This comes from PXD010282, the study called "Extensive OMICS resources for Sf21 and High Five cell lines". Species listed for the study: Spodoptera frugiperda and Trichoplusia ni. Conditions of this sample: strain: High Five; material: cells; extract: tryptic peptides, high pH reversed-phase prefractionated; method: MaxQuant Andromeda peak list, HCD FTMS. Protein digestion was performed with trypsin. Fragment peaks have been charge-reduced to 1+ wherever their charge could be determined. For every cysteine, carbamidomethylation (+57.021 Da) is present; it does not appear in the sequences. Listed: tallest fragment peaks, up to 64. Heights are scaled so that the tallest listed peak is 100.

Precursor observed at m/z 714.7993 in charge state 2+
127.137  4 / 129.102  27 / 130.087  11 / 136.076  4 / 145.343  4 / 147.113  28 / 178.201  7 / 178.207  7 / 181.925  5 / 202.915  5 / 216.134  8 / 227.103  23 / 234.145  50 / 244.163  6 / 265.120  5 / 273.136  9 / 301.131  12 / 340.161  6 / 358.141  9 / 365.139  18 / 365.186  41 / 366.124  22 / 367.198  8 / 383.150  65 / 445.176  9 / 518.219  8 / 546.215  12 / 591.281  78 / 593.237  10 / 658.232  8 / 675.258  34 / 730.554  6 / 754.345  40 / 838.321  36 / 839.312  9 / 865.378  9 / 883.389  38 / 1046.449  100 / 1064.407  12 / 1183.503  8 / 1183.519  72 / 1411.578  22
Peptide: MNHYEYPEMSK (99%)
PTMs: none
Molecular formula: C62H89N15O20S2
Calculated monoisotopic mass: 1427.5850 Da
Precursor error: -0.6 ppm
Explained intensity: 81%
Neutral mass: 1427.584 Da
Order not shown by the fragments: M1-N2, P7-E8
Peak annotations:
y1	147.113
y2	234.145
y3	365.186
y5	591.281
y6	754.345
y7	883.389
y8	1046.449
y9	1183.503
b3	383.150
b4	546.215
b5	675.258
b6	838.321
b8	1064.407
y1-H2O	129.102
y1-NH3	130.087
y2-H2O	216.134
y7-H2O	865.378
b3-H2O	365.139
b3-NH3	366.124
b5-NH3	658.232
a4	518.219
internal-PE	227.103
internal-HY-CO	273.136
internal-HY	301.131
internal-PEM	358.141
internal-PEMS	445.176
internal-HYEY	593.237
Y immonium	136.076